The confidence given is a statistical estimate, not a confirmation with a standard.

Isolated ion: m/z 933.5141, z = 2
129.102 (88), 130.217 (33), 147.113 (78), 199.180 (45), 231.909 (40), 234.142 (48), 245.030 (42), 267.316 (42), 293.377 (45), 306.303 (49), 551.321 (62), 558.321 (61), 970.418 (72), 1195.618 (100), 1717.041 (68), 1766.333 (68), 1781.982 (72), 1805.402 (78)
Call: KGVSLSVSSLDLEIGFSK
Assignment confidence: uncertain, 60%
Next best: another sequence or form, uncertain, 40%
Precursor neutral mass: 1865.014 Da
Annotated peaks: y(1)-H2O 129.102, y(1) 147.113, y(2) 234.142, y(5) 551.321, y(11) 1195.618

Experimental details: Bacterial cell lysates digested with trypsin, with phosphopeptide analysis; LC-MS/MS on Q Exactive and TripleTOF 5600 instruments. Recorded for this sample: organism: Helicobacter pylori. The protein sample was treated with trypsin for digestion.